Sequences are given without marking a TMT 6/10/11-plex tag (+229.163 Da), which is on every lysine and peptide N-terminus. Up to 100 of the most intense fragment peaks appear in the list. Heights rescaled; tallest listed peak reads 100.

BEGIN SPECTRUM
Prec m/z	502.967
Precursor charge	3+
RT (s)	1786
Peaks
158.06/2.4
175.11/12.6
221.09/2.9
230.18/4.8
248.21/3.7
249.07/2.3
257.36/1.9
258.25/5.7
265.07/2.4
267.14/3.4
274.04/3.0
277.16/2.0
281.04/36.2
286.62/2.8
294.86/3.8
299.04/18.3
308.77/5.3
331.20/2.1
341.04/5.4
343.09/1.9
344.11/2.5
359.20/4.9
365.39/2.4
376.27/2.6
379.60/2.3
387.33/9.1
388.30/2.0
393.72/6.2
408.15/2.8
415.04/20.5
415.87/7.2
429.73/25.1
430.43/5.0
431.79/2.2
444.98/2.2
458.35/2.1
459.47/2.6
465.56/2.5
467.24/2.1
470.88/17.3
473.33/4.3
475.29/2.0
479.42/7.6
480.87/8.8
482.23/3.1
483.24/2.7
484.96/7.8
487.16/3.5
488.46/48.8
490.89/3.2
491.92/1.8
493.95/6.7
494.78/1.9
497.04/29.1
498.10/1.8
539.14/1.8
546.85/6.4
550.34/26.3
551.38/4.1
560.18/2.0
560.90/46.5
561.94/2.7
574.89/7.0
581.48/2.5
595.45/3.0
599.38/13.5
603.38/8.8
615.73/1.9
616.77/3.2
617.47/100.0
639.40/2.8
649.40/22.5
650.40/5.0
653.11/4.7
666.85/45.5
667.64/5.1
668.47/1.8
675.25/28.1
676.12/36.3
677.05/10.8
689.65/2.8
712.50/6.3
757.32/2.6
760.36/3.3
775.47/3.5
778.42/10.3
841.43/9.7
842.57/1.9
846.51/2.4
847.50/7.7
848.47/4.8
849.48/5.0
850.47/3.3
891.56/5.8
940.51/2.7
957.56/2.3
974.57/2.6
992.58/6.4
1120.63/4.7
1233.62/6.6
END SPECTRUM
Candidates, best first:
1. ERTLEVYLVR (firm)
Mods: only the fixed ones
Formula: C65[13C]4H116N17[15N]O19
Calculated mass: 1505.8769 Da
Cleavages seen: 9 of 9
From protein: Ubiquitin carboxyl-terminal hydrolase 15 (USP15, Q9Y4E8)
Protein positions: 473-482
Organism: Homo sapiens
Order not fixed by the main ion series: none
Identified fragments:
175.11 y1
387.33 y3
550.34 y4
649.40 y5
778.42 y6
891.56 y7
992.58 y8
574.89 y9++
359.20 b1
429.73 b5++
957.56 b6
479.42 b6++
1120.63 b7
560.90 b7++
1233.62 b8
617.47 b8++
666.85 b9++
158.06 y1-NH3
599.38 b3-NH3
841.43 b5-NH3
331.20 a1
388.30 y3 isotope
551.38 y4 isotope
650.40 y5 isotope
842.57 b5-NH3 isotope

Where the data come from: Sample: Homo sapiens. Proteins were proteolysed with trypsin. Precursors were fragmented using CID; instrument: Orbitrap Fusion Lumos. Fragment m/z values are accurate only to about 0.5.